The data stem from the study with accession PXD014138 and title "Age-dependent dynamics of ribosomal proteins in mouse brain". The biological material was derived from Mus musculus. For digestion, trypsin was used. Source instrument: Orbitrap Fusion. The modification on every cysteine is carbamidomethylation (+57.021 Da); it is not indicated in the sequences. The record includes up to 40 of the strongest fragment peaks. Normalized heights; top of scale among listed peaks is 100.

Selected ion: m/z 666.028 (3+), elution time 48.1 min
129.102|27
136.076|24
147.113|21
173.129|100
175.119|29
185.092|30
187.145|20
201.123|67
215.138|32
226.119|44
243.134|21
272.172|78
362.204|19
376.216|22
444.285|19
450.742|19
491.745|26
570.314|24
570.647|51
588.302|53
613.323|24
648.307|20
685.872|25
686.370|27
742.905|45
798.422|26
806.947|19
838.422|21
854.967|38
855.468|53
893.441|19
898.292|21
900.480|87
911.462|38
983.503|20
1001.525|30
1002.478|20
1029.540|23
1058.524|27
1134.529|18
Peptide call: SLSPQLLQQTPSKPDGATK (probable)
Formula: C86H146N24O30; Bond coverage: 8 of 18; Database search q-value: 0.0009; Source protein: SH3 and multiple ankyrin repeat domains protein 2 (Shank2, Q80Z38); Position in protein: 65-83; Taxon: Mus musculus; Measured neutral mass: 1995.062 Da; Order taken from the database: S1-L2, P4-L6, L7-Q9, P11-K13, P14-D15, G16-T18
Annotated peaks:
| m/z | ion |
|---|---|
| 129.102 | y1-H2O |
| 147.113 | y1 |
| 173.129 | a2 |
| 201.123 | b2 |
| 376.216 | y4 |
| 450.742 | y9++ |
| 570.314 | y16+++ |
| 588.302 | y6 |
| 685.872 | y13++ |
| 686.370 | y13++ M+1 |
| 854.967 | y16++ |
| 855.468 | y16++ M+1 |
| 900.480 | y9 |
| 983.503 | y10-H2O |
| 1001.525 | y10 |